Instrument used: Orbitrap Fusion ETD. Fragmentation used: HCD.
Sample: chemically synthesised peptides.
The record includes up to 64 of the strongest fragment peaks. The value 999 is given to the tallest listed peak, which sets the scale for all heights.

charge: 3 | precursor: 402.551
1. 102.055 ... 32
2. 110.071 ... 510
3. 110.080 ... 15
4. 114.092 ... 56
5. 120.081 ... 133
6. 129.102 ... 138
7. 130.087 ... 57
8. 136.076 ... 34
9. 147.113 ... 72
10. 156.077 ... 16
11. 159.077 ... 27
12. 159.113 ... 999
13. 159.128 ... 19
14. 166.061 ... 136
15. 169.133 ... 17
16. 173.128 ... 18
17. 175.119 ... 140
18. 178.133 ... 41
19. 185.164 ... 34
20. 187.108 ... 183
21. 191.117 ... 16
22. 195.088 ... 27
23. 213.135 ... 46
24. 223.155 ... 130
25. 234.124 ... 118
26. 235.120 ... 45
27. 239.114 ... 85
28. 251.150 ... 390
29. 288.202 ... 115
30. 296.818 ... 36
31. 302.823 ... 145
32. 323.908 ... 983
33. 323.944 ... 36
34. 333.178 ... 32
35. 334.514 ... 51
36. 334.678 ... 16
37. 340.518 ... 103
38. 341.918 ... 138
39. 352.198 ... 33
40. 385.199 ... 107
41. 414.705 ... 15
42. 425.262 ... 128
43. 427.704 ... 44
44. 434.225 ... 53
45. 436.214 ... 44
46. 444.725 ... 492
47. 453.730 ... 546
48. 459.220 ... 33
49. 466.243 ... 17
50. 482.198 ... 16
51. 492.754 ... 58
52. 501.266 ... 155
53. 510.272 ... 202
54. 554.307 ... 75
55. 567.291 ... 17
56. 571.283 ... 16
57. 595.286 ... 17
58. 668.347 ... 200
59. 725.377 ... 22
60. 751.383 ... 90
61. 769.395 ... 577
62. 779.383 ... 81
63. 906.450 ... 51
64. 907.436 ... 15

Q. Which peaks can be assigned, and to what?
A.
175.119	y1 +R
288.202	y2 +L
425.262	y3 +H
213.135	y3^2
554.307	y4 +E
668.347	y5 +N
334.678	y5^2
769.395	y6 +T
385.199	y6^2
906.450	y7 +H
453.730	y7^2
302.823	y7^3
510.272	y8^2 +L
340.518	y8^3
187.108	b2 +SV
751.383	y6-H2O
444.725	y7-H2O^2
501.266	y8-H2O^2
159.113	a2
223.155	int(LH-CO)
239.114	int(HT)
251.150	int(LH)
352.198	int(LHT)
466.243	int(LHTN)
482.198	int(HTNE)
102.055	immonium E
110.071	immonium H

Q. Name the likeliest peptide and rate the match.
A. SVLHTNEHLR (99%)